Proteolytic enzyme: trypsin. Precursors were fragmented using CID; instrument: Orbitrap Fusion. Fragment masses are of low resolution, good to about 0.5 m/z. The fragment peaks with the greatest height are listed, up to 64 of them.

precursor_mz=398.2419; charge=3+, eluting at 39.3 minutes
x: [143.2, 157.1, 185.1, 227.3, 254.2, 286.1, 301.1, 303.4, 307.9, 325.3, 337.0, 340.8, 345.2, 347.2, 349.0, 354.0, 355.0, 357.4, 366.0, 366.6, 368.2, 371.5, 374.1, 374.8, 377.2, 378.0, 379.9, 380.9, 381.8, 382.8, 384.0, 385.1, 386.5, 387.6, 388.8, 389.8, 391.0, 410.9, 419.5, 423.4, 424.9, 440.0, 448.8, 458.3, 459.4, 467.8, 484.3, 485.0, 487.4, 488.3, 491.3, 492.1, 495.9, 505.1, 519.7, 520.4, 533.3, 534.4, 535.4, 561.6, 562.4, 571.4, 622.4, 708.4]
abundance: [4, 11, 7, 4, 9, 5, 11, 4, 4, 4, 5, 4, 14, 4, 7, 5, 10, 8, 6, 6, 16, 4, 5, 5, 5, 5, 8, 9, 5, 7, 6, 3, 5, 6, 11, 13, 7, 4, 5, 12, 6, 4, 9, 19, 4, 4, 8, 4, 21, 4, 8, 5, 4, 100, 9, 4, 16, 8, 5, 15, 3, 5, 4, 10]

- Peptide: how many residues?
  Its length is 10 residues.

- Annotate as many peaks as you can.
  345.2 (y3 +GLR), 458.3 (y4 +L), 571.4 (y5 +L), 708.4 (y6 +H), 355.0 (y6++), 423.4 (y7++ +H), 505.1 (y8++ +Y), 561.6 (y9++ +L), 185.1 (b2 +AL), 622.4 (b5 +YHH), 368.2 (b6++ +L), 157.1 (a2 or y1-H2O), 459.4 (y4 isotope)

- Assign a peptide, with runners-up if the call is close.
  ALYHHLLGLR
How sure: 0.99

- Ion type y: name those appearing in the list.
  y3, y4, y5, y6, y7, y8 and y9.

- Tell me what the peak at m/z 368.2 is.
  Identity of m/z 368.2: b6++ - the first 6 residues (ALYHHL), charge 2+.